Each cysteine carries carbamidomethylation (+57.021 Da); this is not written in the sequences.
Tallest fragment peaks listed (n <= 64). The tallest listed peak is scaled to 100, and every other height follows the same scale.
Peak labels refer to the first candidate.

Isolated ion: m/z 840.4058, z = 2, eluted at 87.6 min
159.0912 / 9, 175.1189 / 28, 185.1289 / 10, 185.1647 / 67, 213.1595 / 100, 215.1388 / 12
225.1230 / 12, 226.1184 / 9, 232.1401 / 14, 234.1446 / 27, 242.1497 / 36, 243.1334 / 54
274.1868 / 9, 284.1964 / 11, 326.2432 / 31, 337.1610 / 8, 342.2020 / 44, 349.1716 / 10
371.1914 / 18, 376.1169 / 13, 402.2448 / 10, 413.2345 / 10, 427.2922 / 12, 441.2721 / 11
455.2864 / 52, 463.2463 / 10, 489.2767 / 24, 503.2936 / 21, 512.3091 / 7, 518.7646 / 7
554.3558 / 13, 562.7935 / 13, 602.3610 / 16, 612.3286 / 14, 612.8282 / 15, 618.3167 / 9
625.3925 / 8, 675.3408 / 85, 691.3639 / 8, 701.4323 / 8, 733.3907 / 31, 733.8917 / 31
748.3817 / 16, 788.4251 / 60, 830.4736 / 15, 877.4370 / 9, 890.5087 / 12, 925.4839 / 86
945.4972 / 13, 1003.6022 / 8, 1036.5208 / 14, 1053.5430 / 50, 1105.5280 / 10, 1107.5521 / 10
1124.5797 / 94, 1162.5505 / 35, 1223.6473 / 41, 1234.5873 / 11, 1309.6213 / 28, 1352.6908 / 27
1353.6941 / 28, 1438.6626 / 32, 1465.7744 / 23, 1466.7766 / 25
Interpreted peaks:
242.1497  b2
1162.5505  y11
1438.6626  y13
175.1189  y1
1309.6213  y12
503.2936  y5
371.1914  b3
602.3610  y6
830.4736  y8
232.1401  y2
945.4972  y9
225.1230  b2-NH3
402.2448  y4
1105.5280  y10
701.4323  y7
Candidates, best first: {"LQEFGCDEVVTGIGR": 0.99}
Molecular formula: C71H114N20O25S; Monoisotopic mass: 1678.7985 Da; Precursor error: -0.8 ppm; Matched intensity: 19%; Cleavages seen: 12 of 14; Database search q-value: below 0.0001; Source protein: Amidohydrolase family protein (SPO2808, Q5LPP0); Protein positions: 42-56

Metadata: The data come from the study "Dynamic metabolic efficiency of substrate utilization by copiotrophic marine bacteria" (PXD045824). Species listed for the study: Alteromonas macleodii and Ruegeria pomeroyi DSS-3. Sample conditions: strain: DSS-3; material: cells; medium: acetate. The digesting enzyme was trypsin. What were the spectra measured on? Orbitrap Fusion.